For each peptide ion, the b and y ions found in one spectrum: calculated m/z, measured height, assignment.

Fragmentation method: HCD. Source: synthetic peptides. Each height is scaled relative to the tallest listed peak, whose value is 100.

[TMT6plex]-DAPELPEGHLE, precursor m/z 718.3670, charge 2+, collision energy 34
148.060 2 y1
261.145 7 y2
345.197 28 b1
398.203 15 y3
416.234 37 b2
455.225 10 y4
513.287 5 b3
584.267 2 y5
588.298 32 b9^2
642.330 83 b4
644.840 7 b10^2
681.320 15 y6
755.414 100 b5
794.404 3 y7
852.466 3 b6
981.509 21 b7
1020.500 3 y9
1038.531 49 b8
1091.537 1 y10

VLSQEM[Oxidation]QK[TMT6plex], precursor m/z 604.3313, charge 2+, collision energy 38
213.160 39 b2
300.192 6 b3
376.276 100 y1
390.710 6 y4^2
454.739 5 y5^2
498.255 7 y6^2
504.334 83 y2
651.370 37 y3
780.412 31 y4
908.471 8 y5
995.503 8 y6

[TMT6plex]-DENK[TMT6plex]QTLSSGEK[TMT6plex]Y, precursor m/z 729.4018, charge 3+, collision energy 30
345.197 45 b1
473.274 30 b4^2
474.240 30 b2
537.303 68 b5^2
539.339 39 y2
587.827 100 b6^2
644.369 91 b7^2
668.382 9 y3
687.885 59 b8^2
725.403 40 y4
731.401 25 b9^2
759.912 9 b10^2
799.961 13 y10^2
812.435 43 y5
824.433 41 b11^2
856.983 29 y11^2
899.467 76 y6
921.504 35 y12^2
1012.551 23 y7
1113.599 21 y8
1241.657 7 y9

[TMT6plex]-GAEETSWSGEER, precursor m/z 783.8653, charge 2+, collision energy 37
175.119 100 y1
287.192 28 b1
304.162 99 y2
358.229 29 b2
433.204 4 y3
487.271 43 b3
490.226 15 y4
577.258 17 y5
605.255 1 y10^2
616.314 53 b4
717.362 43 b5
763.337 19 y6
804.394 75 b6
850.369 20 y7
951.417 42 y8
990.473 23 b7
1077.505 19 b8
1080.459 29 y9
1134.526 17 b9
1209.502 17 y10
1263.569 35 b10
1280.539 16 y11
1392.612 34 b11

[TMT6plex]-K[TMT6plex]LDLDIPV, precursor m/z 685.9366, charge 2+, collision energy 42
215.139 46 y2
464.815 4 b4^2
522.329 100 b5^2
578.871 1 b6^2
587.428 5 b1
700.512 1 b2
815.539 6 b3
928.623 1 b4
1043.650 16 b5